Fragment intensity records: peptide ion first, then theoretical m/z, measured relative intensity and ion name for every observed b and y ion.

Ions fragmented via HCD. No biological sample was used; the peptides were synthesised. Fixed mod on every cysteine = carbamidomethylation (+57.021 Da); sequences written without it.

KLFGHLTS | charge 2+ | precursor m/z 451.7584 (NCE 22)
mz=106.050 int=3 y1
mz=207.098 int=35 y2
mz=242.186 int=11 b2
mz=292.171 int=3 b5 2+
mz=320.182 int=6 y3
mz=348.713 int=25 b6 2+
mz=389.255 int=5 b3
mz=399.237 int=100 b7 2+
mz=446.276 int=3 b4
mz=457.241 int=3 y4
mz=514.262 int=10 y5
mz=583.335 int=29 b5
mz=661.330 int=22 y6
mz=696.419 int=39 b6
mz=774.414 int=27 y7
mz=797.467 int=3 b7

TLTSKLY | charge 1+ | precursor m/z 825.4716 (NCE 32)
mz=215.139 int=100 b2
mz=316.187 int=23 b3
mz=423.260 int=40 y3
mz=510.292 int=25 y4
mz=531.314 int=38 b5
mz=611.340 int=21 y5
mz=644.398 int=100 b6

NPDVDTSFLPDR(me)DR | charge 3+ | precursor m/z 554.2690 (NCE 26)
mz=175.119 int=8 y1
mz=212.103 int=16 b2
mz=230.635 int=6 y3 2+
mz=327.130 int=5 b3
mz=336.675 int=14 y5 2+
mz=393.217 int=8 y6 2+
mz=426.198 int=6 b4
mz=460.263 int=2 y3
mz=466.751 int=14 y7 2+
mz=510.267 int=34 y8 2+
mz=560.791 int=78 y9 2+
mz=618.304 int=100 y10 2+
mz=667.839 int=66 y11 2+
mz=725.352 int=81 y12 2+
mz=773.878 int=17 y13 2+

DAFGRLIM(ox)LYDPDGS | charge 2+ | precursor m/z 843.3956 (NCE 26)
mz=187.071 int=1 b2
mz=278.098 int=2 y3
mz=375.151 int=100 y4
mz=460.737 int=6 b8 2+
mz=490.178 int=47 y5
mz=517.279 int=5 b9 2+
mz=547.262 int=3 b5
mz=598.810 int=1 b10 2+
mz=653.241 int=5 y6
mz=656.324 int=3 b11 2+
mz=660.346 int=3 b6
mz=766.325 int=5 y7
mz=773.430 int=18 b7
mz=790.874 int=3 b14 2+
mz=913.361 int=5 y8
mz=920.466 int=16 b8
mz=1033.550 int=16 b9
mz=1196.613 int=45 b10
mz=1311.640 int=66 b11
mz=1352.651 int=2 y12

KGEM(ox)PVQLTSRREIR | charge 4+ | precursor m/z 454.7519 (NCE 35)
mz=175.119 int=25 y1
mz=186.124 int=5 b2
mz=231.604 int=5 b4 2+
mz=287.177 int=5 y4 2+
mz=288.203 int=32 y2
mz=315.166 int=11 b3
mz=344.209 int=5 y8 3+
mz=365.228 int=2 y5 2+
mz=386.895 int=5 y9 3+
mz=408.744 int=5 y6 2+
mz=417.246 int=14 y3
mz=452.269 int=100 y11 3+
mz=459.267 int=14 y7 2+
mz=462.202 int=32 b4
mz=501.280 int=18 y12 3+
mz=515.809 int=34 y8 2+
mz=544.295 int=9 y13 3+
mz=559.254 int=5 b5
mz=563.302 int=61 y14 3+
mz=579.839 int=77 y9 2+
mz=629.373 int=23 y10 2+
mz=658.323 int=7 b6
mz=677.899 int=100 y11 2+
mz=751.417 int=5 y12 2+

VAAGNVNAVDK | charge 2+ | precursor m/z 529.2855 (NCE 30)
mz=147.113 int=40 y1
mz=171.113 int=48 b2
mz=242.150 int=8 b3
mz=262.140 int=8 y2
mz=299.171 int=1 b4
mz=361.208 int=6 y3
mz=380.203 int=3 y7 2+
mz=413.214 int=2 b5
mz=432.245 int=7 y4
mz=444.233 int=8 y9 2+
mz=512.283 int=2 b6
mz=546.288 int=20 y5
mz=626.326 int=4 b7
mz=645.357 int=13 y6
mz=697.363 int=3 b8
mz=759.400 int=11 y7
mz=816.421 int=36 y8
mz=887.458 int=100 y9

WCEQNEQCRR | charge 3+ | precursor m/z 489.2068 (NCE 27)
mz=310.158 int=2 y4 2+
mz=347.117 int=3 b2
mz=374.680 int=1 y5 2+
mz=431.701 int=5 y6 2+
mz=495.730 int=13 y7 2+
mz=560.252 int=59 y8 2+
mz=640.267 int=100 y9 2+

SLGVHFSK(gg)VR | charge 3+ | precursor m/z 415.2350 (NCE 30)
mz=175.119 int=7 y1
mz=201.123 int=12 b2
mz=258.145 int=2 b3
mz=274.187 int=4 y2
mz=444.246 int=100 y6 2+
mz=493.780 int=9 y7 2+
mz=494.272 int=6 b5
mz=516.325 int=6 y3
mz=522.291 int=56 y8 2+
mz=578.833 int=11 y9 2+
mz=603.357 int=47 y4
mz=750.426 int=64 y5
mz=887.485 int=10 y6

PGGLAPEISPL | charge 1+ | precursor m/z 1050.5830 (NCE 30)
mz=155.081 int=3 b2
mz=212.103 int=15 b3
mz=229.155 int=32 y2
mz=316.187 int=20 y3
mz=325.187 int=41 b4
mz=396.224 int=100 b5
mz=429.271 int=2 y4
mz=493.277 int=11 b6
mz=558.313 int=1 y5
mz=622.320 int=52 b7
mz=655.366 int=74 y6
mz=726.403 int=8 y7
mz=735.404 int=36 b8
mz=822.436 int=42 b9
mz=919.488 int=2 b10

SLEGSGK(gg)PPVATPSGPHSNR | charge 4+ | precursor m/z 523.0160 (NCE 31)
mz=175.119 int=3 y1
mz=201.123 int=26 b2
mz=305.656 int=2 y5 2+
mz=334.167 int=3 y6 2+
mz=376.194 int=3 y3
mz=377.683 int=5 y7 2+
mz=387.193 int=8 b7 2+
mz=407.211 int=10 y12 3+
mz=426.210 int=44 y8 2+
mz=435.719 int=2 b8 2+
mz=439.562 int=33 y13 3+
mz=476.733 int=11 y9 2+
mz=512.252 int=10 y10 2+
mz=513.253 int=4 y4
mz=561.786 int=5 y11 2+
mz=610.306 int=31 y5
mz=630.314 int=2 y18 3+
mz=658.839 int=100 y13 2+
mz=667.327 int=5 y6
mz=754.359 int=9 y7
mz=773.379 int=8 b7
mz=851.412 int=47 y8
mz=952.460 int=9 y9
mz=1023.497 int=13 y10
mz=1122.565 int=5 y11
mz=1219.618 int=2 y12

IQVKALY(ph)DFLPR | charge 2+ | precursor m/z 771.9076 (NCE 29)
mz=175.119 int=3 y1
mz=242.150 int=87 b2
mz=272.172 int=44 y2
mz=341.218 int=25 b3
mz=385.256 int=6 y3
mz=469.313 int=7 b4
mz=532.324 int=32 y4
mz=540.350 int=18 b5
mz=601.802 int=35 y9 2+
mz=647.351 int=7 y5
mz=651.336 int=54 y10 2+
mz=653.434 int=11 b6
mz=715.366 int=7 y11 2+
mz=890.381 int=24 y6
mz=896.464 int=3 b7
mz=1003.465 int=43 y7
mz=1011.491 int=11 b8
mz=1074.502 int=100 y8
mz=1202.597 int=37 y9
mz=1271.644 int=9 b10
mz=1301.665 int=29 y10